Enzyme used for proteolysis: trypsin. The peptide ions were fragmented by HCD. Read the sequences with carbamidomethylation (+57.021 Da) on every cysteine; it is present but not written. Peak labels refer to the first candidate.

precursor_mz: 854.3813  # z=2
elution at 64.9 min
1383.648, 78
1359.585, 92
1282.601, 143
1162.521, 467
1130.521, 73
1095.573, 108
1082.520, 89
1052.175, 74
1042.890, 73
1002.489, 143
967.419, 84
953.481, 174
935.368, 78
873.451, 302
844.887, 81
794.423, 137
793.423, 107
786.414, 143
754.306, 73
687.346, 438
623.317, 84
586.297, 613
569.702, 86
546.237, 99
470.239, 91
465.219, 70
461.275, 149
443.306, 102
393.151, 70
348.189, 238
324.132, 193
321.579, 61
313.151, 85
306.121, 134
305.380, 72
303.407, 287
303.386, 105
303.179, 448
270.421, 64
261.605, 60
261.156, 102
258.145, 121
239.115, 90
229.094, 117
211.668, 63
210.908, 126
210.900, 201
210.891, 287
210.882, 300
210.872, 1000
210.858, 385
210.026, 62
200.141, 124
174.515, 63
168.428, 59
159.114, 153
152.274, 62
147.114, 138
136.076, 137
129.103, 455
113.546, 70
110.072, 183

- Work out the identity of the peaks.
  303.18 y2 | 586.30 y5 | 687.35 y6 | 786.41 y7 | 873.45 y8 | 1002.49 y9 | 1162.52 y10 | 546.24 b5 | 159.11 a2

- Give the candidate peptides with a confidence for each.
  SVNNMCESVTPADQR
Certainty: very strong
Another precursor seems to contribute: GEHTEAEGGVYDISNK (2+, m/z 853.39): 147.11 y1 | 261.16 y2 | 324.13 b3 | 348.19 y3 | 461.28 y4 | 754.31 b7 | 967.42 b10